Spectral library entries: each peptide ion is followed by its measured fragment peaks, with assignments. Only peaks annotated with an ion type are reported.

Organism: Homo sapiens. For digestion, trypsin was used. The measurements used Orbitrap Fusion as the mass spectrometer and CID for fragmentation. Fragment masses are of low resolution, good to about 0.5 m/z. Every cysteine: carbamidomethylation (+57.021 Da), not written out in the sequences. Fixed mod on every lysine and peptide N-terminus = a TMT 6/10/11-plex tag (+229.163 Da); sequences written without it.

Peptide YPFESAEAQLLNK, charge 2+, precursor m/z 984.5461
- 365.22 | 32 a1
- 376.22 | 59 y1
- 393.23 | 84 b1
- 473.31 | 31 y2-NH3 or b2-NH3
- 490.35 | 57 y2 or b2
- 603.32 | 52 y3
- 716.30 | 54 y4
- 766.23 | 47 b4
- 788.58 | 35 y12++
- 915.31 | 65 y6
- 924.22 | 39 b6
- 1053.26 | 43 b7
- 1054.17 | 34 b7 isotope
- 1202.45 | 49 y9
- 1252.39 | 31 b9
- 1575.96 | 100 y12
Match probability: 0.99

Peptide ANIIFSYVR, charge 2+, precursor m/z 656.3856
- 415.32 | 16 b2
- 500.29 | 11 a3
- 641.52 | 100 b4
- 647.47 | 81 prec-H2O++
- 784.22 | 21 y6
- 788.37 | 17 b5
- 875.25 | 12 b6
Match probability: 0.99

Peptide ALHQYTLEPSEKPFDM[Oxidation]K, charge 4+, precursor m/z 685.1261
- 340.61 | 12 b4++
- 414.66 | 3 b2
- 422.20 | 9 b5++
- 442.06 | 3 y5++
- 463.66 | 26 b6-H2O++
- 472.72 | 12 b6++
- 518.69 | 16 y9+++
- 520.23 | 13 b7-H2O++
- 529.21 | 7 b7++
- 551.60 | 10 b3
- 593.74 | 47 b8++
- 777.34 | 100 y9++
- 841.90 | 24 y10++
- 898.28 | 14 y11++
- 948.87 | 16 y12++
- 1030.47 | 11 y13++
Match probability: 0.99